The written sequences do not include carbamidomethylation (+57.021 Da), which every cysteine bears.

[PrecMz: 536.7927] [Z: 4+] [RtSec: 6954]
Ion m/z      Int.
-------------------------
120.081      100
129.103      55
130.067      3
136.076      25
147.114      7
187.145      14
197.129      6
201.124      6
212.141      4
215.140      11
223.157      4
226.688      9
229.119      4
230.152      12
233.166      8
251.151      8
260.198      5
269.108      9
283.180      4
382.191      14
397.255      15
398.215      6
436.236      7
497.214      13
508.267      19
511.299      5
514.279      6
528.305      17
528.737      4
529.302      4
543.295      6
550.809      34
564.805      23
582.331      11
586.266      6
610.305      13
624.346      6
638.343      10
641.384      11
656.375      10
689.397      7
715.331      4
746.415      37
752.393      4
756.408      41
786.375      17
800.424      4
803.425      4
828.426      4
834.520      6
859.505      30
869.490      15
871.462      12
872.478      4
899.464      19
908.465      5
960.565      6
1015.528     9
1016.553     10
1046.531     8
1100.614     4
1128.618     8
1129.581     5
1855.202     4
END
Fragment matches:
y1 +K: 147.114
y2 +L: 260.198
y3 +H: 397.255
y4 +M: 528.305
y5 +L: 641.384
y6 +D: 756.408
y7 +L: 869.490
y8 +F: 1016.553
b2 +TK: 230.152
b10: 1015.528
b10(2+): 508.267
b11 +I: 1128.618
b11(2+): 564.805
b12(2+) +F: 638.343
b14(2+) +LD: 752.393
y1-H2O: 129.103
y5-NH3: 624.346
b2-H2O: 212.141
b3-H2O: 283.180
b15-NH3(2+): 800.424
a11: 1100.614
internal DL-CO: 201.124
internal HL-CO: 223.157
internal DL: 229.119
internal HL: 251.151
internal MH: 269.108
internal LMH: 382.191
imm(F): 120.081
ID: TKAGDLRDTGIFLDLMHLK
Estimated confidence: 99%
Molecular formula: C95H158N26O28S
Share of listed intensity explained: 54%
Bonds covered: 10 of 18
Protein's organism: Homo sapiens
Precursor neutral mass: 2143.142 Da
Order not shown by the fragments: T1-K2, A3-G10

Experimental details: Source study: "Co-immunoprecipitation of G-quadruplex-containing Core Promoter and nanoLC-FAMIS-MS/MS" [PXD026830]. Sample organism: Homo sapiens. The protease used was trypsin. Measured on Orbitrap Exploris 480 (HCD).